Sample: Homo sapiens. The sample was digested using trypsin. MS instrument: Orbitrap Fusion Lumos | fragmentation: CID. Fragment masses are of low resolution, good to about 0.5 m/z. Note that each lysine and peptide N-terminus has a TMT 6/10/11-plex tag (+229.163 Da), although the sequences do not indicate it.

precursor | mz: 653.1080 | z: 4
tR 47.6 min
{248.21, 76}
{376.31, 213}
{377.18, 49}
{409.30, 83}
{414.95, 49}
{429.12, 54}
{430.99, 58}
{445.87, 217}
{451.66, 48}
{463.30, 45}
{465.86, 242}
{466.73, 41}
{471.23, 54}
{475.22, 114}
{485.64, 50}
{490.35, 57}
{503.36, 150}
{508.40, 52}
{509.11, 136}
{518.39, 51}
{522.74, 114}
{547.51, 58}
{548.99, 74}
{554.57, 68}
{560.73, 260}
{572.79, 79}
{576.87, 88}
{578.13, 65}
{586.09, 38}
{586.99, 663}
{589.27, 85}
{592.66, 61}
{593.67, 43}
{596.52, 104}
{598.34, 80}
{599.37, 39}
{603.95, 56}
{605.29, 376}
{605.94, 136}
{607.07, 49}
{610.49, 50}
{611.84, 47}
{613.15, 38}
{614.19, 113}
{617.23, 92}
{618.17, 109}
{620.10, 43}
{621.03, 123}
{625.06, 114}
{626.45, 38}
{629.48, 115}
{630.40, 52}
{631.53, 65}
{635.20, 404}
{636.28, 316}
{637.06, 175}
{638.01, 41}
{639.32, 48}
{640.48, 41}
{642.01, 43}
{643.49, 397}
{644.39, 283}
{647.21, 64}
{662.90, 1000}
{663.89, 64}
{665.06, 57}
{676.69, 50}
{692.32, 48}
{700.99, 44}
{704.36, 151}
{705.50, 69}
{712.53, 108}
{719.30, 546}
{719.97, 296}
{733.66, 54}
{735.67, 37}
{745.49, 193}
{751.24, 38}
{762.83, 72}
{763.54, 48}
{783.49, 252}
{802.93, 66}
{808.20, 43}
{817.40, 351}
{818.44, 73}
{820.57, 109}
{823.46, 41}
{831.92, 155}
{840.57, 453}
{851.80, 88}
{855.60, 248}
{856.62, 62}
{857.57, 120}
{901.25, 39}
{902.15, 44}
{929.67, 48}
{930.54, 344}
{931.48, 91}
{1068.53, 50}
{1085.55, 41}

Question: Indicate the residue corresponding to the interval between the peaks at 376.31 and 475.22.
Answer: Gap of 98.91 observed, consistent with residue mass 99.07 for valine (V).

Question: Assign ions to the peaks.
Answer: y1 +K = 376.31, y2 +V = 475.22, y6++ = 445.87, y7++ +D = 503.36, y8++ +F = 576.87, y9++ +G = 605.29, y10++ +D = 662.90, y11++ +L = 719.30, y12++ +Q = 783.49, y13++ +N = 840.57, y13+++ = 560.73, b4 = 704.36, b5 +L = 817.40, b6 +L = 930.54, b8++ +NQ = 586.99, b9++ +L = 643.49, y9-H2O++ = 596.52, y12+++ or b7++ = 522.74, y1 isotope = 377.18, b4 isotope = 705.50, b5 isotope = 818.44, b6 isotope = 931.48

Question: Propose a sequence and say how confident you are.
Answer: TMLELLNQLDGFDSRGDVK (0.99)

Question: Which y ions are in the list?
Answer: y1, y2, y6, y7, y8, y9, y10, y11, y12 and y13.

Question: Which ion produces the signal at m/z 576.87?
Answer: At m/z 576.87 the ion is y8++, which denotes the last 8 residues (FDSRGDVK), charge 2+.